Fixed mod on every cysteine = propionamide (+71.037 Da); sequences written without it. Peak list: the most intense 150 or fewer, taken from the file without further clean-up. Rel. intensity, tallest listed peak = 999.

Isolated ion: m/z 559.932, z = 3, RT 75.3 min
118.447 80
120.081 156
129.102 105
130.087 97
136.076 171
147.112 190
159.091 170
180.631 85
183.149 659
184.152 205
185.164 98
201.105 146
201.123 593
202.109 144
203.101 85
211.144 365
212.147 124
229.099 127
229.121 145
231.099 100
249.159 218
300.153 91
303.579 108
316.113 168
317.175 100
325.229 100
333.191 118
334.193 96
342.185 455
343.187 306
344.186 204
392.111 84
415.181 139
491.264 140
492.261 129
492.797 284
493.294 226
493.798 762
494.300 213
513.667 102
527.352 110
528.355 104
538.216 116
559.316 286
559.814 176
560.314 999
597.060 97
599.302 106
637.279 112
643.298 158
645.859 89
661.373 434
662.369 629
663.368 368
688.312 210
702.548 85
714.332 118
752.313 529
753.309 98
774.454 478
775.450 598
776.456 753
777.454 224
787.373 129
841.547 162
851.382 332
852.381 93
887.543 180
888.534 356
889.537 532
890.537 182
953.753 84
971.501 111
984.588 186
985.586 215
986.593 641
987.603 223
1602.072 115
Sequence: DLADEVALVDVM[Oxidation]EDK
Conf.: near certain
Formula: C70H116N16O29S | Theoretical neutral mass: 1676.7815 Da | Backbone bonds with an ion: 10 of 14 | Source protein: L-lactate dehydrogenase A chain (LDHA, P19858) | Protein positions: 43-57 | Order not shown by the fragments: D1-L2, E5-V6, M12-D14
Marked peaks: y(1)-H2O at 129.102 | y(1)-NH3 at 130.087 | y(1) at 147.112 | a(2) at 201.123 | b(2) at 229.121 | b(3) at 300.153 | b(4) at 415.181 | y(4) at 538.216 | y(5) at 637.279 | b(6) at 643.298 | y(6)-CH4SO at 688.312 | b(7) at 714.332 | y(6) at 752.313 | y(6) 13C at 753.309 | y(7) at 851.382 | y(7) 13C at 852.381 | y(9)-CH4SO at 971.501

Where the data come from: Sample origin: Bos taurus. Recorded for this sample: strain: German Holstein; material: kidney cortex and medulla; medium: total mixed ration, 15% crude protein. The enzyme used for digestion was trypsin. Spectra were acquired on Q Exactive HF.